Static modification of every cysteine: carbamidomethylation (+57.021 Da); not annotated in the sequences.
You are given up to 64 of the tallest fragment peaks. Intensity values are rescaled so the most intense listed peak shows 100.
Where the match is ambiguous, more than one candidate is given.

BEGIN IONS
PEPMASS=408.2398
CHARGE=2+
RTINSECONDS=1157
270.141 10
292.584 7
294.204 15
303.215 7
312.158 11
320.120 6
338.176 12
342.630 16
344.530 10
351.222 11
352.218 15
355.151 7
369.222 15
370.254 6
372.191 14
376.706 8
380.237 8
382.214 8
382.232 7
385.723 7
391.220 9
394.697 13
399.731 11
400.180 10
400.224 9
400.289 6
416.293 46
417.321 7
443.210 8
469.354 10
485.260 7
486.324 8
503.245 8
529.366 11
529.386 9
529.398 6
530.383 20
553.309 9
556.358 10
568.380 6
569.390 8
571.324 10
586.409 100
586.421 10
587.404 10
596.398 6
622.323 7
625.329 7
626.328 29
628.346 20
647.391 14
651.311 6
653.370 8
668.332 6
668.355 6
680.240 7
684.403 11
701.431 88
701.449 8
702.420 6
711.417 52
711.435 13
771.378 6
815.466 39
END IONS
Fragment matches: y2 303.215 | y6 2+ 351.222 | a4 372.191 | parent-NH3 2+ 399.731 | b4 400.180 | y3 416.293 | y4 529.386 | y5 586.409 | y6-NH3 684.403 | y6 701.431
Possible peptides: {"NDGILKR": "95%"}
Share of listed intensity explained: 34%
Cleavages seen: 5 of 6
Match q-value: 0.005
Specificity: one end was not made by the enzyme
Order not fixed by the main ion series: K6-R7

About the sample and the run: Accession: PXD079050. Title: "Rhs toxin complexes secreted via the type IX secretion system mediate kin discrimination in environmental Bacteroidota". The biological source of the sample is Chryseobacterium nematophagum. Experimental condition: material: culture supernatant (secreted proteins); genotype: wild type; time: overnight culture; extract: TCA precipitation. Digestion of the proteins employed trypsin. Instrument = timsTOF HT.